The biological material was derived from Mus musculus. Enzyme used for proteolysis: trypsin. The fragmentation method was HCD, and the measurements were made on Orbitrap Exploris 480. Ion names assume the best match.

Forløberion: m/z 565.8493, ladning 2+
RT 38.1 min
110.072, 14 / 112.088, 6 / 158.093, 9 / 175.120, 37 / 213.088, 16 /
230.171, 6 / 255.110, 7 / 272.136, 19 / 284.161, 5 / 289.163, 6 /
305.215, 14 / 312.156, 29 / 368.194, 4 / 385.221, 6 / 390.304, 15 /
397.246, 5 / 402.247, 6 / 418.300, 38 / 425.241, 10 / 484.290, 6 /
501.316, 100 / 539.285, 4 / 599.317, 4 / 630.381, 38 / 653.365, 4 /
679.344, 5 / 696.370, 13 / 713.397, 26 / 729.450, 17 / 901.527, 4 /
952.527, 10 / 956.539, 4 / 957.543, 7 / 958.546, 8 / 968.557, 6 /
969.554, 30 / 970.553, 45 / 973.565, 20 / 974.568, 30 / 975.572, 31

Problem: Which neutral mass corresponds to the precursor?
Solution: It is 1129.684 Da, since (m/z − 1.00728) × 2 gives that value.

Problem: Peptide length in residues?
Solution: Residues: 7.

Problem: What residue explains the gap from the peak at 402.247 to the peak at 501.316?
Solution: A difference of 99.069 is observed; it matches valine (V), residue mass 99.068.

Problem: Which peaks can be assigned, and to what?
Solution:
y1 +R 175.12
y2 +N 289.16
y3 +L 402.25
y4 +V 501.32
y6 +PD 713.40
b1 +(tmtpro)-L 418.30
b3 +PD 630.38
b4 +V 729.45
y1-NH3 158.09
y2-NH3 272.14
y3-NH3 385.22
y4-NH3 484.29
y5-NH3 599.32
y6-NH3 696.37
a1 390.30
int(PD) 213.09
int(PDV) 312.16
int(PDVL) 425.24
int(PDVLN) 539.29
immonium R-NH3 112.09
tag ion 305.22

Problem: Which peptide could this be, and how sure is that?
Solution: (tmtpro)-LPDVLNR (prob. 0.99)

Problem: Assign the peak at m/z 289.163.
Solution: What appears at m/z 289.163 is y2, namely the last 2 residues (NR), charge 1+.

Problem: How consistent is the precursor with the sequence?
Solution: With a calculated m/z of 565.8463, the error comes to +5.3 ppm.

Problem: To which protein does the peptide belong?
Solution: Bifunctional UDP-N-acetylglucosamine 2-epimerase/N-acetylmannosamine kinase (Gne, Q91WG8), residues 95 to 101.